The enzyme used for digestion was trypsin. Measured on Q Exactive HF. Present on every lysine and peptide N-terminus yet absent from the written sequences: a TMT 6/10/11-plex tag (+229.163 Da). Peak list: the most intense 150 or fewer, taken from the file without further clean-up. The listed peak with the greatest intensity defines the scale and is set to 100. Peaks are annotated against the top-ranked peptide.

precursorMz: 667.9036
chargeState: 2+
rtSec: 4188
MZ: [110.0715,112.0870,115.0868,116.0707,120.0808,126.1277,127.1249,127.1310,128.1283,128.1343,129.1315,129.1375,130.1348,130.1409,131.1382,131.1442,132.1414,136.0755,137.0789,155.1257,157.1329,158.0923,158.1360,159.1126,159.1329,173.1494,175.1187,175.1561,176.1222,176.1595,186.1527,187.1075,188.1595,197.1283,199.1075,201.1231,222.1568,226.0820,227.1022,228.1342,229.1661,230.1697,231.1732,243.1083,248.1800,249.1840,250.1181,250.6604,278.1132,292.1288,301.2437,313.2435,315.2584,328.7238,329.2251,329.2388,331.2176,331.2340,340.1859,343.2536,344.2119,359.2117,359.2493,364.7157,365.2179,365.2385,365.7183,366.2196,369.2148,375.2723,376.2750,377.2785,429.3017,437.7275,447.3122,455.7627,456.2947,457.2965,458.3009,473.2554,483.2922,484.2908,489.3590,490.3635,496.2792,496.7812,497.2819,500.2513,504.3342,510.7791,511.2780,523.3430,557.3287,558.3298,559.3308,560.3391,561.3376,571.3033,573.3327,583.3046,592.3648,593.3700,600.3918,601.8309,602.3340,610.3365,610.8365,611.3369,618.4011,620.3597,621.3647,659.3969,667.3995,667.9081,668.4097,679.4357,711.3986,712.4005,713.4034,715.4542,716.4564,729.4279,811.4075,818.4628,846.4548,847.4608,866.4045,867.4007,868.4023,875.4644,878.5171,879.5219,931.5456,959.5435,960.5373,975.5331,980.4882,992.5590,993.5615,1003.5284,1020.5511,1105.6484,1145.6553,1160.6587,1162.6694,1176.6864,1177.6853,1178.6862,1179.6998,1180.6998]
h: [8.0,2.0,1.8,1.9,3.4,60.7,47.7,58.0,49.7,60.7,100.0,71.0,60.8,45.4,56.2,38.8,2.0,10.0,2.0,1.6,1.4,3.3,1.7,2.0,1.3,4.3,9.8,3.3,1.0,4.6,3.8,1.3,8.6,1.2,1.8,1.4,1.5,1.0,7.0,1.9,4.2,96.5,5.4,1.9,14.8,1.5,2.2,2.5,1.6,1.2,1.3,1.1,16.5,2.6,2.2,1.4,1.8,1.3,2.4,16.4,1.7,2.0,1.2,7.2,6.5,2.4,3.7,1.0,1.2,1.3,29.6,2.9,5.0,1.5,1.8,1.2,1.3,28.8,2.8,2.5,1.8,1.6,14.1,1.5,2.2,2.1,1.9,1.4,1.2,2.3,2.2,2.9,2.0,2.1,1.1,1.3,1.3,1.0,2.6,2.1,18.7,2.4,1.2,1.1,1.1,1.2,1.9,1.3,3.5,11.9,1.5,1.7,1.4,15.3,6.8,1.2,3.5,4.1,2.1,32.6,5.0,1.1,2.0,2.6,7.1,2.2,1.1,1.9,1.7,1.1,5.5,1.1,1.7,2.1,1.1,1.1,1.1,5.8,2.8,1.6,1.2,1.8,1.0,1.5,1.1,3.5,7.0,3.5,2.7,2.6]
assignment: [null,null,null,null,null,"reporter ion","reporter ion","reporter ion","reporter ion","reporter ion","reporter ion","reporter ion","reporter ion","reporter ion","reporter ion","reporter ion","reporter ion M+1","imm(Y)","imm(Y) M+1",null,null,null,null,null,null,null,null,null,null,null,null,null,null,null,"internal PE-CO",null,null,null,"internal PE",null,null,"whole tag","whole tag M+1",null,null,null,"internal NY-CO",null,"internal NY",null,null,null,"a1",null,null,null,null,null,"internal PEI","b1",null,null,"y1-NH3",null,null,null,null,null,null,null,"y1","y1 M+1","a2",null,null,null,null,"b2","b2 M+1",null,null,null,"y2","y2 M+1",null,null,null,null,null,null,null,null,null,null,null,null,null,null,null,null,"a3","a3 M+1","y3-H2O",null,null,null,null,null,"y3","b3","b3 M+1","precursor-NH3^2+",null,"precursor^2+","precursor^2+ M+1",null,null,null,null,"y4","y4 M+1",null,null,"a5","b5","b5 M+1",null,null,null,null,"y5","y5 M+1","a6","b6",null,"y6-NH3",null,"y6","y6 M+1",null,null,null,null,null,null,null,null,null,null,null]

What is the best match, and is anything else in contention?
INYPEIK 0.99

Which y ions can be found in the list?
y1, y2, y3, y4, y5 and y6.

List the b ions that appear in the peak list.
b1, b2, b3, b5 and b6.

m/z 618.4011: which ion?
The peak at m/z 618.4011 is y3: the last 3 residues (EIK), charge 1+.